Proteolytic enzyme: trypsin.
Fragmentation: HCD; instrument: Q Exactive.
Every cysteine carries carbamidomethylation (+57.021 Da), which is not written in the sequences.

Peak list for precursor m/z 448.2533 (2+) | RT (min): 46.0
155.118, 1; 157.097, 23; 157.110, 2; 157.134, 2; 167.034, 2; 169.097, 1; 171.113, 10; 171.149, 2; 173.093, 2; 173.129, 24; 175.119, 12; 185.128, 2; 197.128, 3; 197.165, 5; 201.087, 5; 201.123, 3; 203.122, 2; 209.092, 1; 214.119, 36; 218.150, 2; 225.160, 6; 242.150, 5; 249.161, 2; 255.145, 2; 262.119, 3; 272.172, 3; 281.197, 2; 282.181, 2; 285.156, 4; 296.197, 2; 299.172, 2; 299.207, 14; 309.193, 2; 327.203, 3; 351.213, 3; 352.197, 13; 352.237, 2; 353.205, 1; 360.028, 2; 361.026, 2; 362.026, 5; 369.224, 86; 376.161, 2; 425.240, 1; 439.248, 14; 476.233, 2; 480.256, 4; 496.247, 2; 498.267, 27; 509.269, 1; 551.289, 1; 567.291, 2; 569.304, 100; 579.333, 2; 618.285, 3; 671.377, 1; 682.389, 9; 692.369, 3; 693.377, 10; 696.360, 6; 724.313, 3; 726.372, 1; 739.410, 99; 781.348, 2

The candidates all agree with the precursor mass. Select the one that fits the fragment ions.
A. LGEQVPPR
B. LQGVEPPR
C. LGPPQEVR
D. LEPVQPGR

Best fit: B
b and y ions with a match: 4 for A, 6 for B, 2 for C and 2 for D.

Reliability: 0.99
Matched peaks:
y3	369.22
y4	498.27
precursor-H2O++	439.25
y3-NH3	352.20
y1	175.12
b2	242.15
y4-H2O	480.26
QGV internal	285.16
y2	272.17
y3-H2O	351.21
y2-NH3	255.15
b3	299.17
y1-H2O	157.11
b5-H2O	509.27